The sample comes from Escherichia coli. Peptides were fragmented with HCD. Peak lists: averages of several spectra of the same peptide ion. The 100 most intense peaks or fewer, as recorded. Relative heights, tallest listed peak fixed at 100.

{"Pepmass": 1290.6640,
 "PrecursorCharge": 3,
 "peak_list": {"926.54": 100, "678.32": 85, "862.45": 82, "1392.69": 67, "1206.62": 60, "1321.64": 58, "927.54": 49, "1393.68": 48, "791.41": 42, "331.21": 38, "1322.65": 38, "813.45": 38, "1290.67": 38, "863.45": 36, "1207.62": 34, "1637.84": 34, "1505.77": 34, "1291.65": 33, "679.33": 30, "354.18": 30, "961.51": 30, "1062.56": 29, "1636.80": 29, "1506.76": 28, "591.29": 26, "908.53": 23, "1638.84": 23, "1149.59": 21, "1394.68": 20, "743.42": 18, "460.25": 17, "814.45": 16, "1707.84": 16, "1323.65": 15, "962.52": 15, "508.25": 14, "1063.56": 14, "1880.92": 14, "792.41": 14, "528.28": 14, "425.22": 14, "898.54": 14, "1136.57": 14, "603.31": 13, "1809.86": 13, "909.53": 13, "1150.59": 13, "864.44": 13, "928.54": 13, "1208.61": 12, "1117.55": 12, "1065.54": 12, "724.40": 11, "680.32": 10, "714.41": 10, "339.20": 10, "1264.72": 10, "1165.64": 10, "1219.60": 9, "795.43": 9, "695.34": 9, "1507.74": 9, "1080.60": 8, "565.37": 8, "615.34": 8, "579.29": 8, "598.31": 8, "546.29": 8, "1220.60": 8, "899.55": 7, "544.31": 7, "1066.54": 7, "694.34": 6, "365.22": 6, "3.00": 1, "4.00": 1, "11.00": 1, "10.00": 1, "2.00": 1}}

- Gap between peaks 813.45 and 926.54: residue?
  The separation is 113.09, consistent with leucine or isoleucine (L/I) at residue mass 113.08.

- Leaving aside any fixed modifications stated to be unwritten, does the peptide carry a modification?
  No reportable modification.

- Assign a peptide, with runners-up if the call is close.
  * ALPTYGPLLPAAVTSANPQQATAMLADGSTVALSMEGVR (confidence 0.99)

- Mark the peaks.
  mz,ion
331.21,y3+
339.20,int. PAAV
354.18,int. PQQ
365.22,b4-H2O+
425.22,int. PQQA
460.25,y4+
528.28,b5-H2O+
546.29,b5+
591.29,y5+
603.31,b6+
678.32,y6+
679.33,y6+ isotope
680.32,y6+ 2nd isotope
791.41,y7+
792.41,y7+ isotope
795.43,b8-H2O+
813.45,b8+
814.45,b8+ isotope
862.45,y8+
863.45,y8+ isotope
864.44,y8+ 2nd isotope
898.54,a9+
899.55,a9+ isotope
908.53,b9-H2O+
909.53,b9-H2O+ isotope
926.54,b9+
927.54,b9+ isotope
928.54,b9+ 2nd isotope
961.51,y9+
962.52,y9+ isotope
1062.56,y10+
1063.56,y10+ isotope
1149.59,y11+
1150.59,y11+ isotope
1206.62,y12+
1207.62,y12+ isotope
1208.61,y12+ 2nd isotope
1290.67,p+++
1321.64,y13+
1322.65,y13+ isotope
1323.65,y13+ 2nd isotope
1392.69,y14+
1393.68,y14+ isotope
1394.68,y14+ 2nd isotope
1505.77,y15+
1506.76,y15+ isotope
1636.80,y16+
1707.84,y17+